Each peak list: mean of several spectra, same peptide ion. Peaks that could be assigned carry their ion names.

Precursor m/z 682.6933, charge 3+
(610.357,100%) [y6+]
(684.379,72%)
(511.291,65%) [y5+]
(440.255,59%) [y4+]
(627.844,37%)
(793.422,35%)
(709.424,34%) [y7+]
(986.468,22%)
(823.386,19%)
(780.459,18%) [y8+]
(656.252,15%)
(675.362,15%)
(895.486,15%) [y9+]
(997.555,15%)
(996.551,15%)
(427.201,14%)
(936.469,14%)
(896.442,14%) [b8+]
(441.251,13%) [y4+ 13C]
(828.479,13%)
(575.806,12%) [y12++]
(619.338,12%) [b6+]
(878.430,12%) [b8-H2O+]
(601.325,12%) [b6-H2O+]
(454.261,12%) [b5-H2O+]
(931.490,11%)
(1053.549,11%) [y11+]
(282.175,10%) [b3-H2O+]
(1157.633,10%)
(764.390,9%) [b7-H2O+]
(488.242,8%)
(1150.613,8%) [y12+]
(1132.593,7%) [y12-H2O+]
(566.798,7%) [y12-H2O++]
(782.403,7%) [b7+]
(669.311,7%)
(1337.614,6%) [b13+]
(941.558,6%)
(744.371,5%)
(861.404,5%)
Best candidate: LSVATFYNPGTDAVVAPAPR - 99%
Modified residues: none
Calculated mass: 2045.0582 Da
Cleavages seen: 10 of 19

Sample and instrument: The analysed material came from Zea mays. The data were collected using CID fragmentation.